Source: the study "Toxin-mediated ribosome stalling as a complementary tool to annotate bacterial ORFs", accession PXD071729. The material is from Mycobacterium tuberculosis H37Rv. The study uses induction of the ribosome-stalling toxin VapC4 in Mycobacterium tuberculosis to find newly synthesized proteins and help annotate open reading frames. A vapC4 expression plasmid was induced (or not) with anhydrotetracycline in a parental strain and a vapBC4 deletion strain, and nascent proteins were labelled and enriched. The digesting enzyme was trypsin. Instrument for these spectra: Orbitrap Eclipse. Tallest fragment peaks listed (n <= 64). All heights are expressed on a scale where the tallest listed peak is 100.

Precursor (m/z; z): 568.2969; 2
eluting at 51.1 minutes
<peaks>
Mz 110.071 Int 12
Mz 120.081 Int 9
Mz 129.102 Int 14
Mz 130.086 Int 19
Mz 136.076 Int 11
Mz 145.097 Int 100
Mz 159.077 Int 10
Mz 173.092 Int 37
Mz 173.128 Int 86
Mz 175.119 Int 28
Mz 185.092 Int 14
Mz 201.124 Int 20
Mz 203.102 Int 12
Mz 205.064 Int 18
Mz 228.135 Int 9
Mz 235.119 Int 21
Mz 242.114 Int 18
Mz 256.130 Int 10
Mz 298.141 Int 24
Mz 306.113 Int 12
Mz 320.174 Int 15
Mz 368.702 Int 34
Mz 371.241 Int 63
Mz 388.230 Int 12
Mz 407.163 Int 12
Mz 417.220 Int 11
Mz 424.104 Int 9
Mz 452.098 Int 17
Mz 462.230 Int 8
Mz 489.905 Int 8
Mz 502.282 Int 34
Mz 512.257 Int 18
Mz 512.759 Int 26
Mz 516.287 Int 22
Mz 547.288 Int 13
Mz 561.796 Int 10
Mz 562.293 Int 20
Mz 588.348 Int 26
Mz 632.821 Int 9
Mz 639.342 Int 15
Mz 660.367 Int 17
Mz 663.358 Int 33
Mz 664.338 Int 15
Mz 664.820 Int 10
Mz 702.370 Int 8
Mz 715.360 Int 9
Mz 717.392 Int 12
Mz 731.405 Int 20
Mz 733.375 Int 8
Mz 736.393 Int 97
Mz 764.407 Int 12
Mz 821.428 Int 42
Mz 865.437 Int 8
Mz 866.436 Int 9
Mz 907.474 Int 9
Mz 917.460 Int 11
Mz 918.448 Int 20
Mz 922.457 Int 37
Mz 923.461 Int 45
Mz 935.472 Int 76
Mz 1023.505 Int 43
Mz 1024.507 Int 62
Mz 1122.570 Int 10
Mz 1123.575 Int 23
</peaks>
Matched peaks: y1 +R = 175.119, y4 +NGA = 417.220, y5 +V = 516.287, y6 +F = 663.358, y7 +T = 764.407, y8 +G = 821.428, y9 +N = 935.472, b2 +SI = 201.124, y9-H2O = 917.460, y9-NH3 = 918.448, b3-NH3 = 298.141, a2 = 173.128, imm(F) = 120.081
ID: SINGTFVNGAR
Match probability: 99%
Modified residues: none
Formula: C48H78N16O16
Monoisotopic mass: 1134.5782 Da
Precursor mass error: +0.9 ppm
Bonds covered: 7 of 10
Species: Mycobacterium tuberculosis
Precursor neutral mass: 1134.579 Da
Apparently also in the isolation window: TATTGM(ox)VTGEPHMPVR, charge 3, m/z 567.61; its peaks: b2 = 173.092, y3 = 371.241, y4 = 502.282, y5 = 639.342, y6 = 736.393, y7 = 865.437, y8 = 922.457, y9 = 1023.505, y10 = 1122.570